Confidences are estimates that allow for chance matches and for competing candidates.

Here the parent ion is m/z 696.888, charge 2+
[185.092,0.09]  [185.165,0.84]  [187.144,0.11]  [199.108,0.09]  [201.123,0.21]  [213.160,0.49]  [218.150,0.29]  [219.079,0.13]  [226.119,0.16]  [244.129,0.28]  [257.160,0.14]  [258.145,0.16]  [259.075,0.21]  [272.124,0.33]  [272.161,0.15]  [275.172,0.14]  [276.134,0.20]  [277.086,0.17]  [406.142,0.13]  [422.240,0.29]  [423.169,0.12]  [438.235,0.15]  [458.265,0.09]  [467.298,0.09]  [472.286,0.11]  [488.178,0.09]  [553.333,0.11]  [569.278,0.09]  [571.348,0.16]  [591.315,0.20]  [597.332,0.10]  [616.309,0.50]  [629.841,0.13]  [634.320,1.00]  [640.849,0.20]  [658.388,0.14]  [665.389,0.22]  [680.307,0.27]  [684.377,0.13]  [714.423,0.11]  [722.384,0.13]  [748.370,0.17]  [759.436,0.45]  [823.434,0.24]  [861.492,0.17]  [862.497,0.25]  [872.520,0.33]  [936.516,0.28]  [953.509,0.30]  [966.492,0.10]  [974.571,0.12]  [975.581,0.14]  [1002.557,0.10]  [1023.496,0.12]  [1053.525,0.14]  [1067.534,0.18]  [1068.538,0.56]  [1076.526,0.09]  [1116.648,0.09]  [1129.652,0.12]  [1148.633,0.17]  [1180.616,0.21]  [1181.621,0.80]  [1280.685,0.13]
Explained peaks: {"b_2": 201.123, "b_3": 272.161, "y_7-H2O²⁺": 422.240, "y_4": 472.286, "y_6": 714.423, "y_7": 861.492, "y_8": 974.571, "y_8 M+1": 975.581}
Best match: TVAM(+15.99)IFNKPSLR, probable
Chemical formula: C62H105N17O17S
Bonds covered: 6 of 11
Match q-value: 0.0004
Protein: Ornithine carbamoyltransferase (argF, Q8KDE2)
Residues: 56-67
Protein's organism: Chlorobaculum tepidum
Measured neutral mass: 1391.761 Da
Likely co-fragmented peptide: ITDKLTSLM(+15.99)SLR (2+), giving y_6 722.384, y_7 823.434, y_8 936.516, y_11 1280.685

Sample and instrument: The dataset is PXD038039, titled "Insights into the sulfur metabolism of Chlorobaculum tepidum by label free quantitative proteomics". organism=Chlorobaculum tepidum TLS. Sample details: material: whole cell lysate; time: 40 hours post incubation. Peptides were produced with trypsin as the protease. Acquired with HCD fragmentation.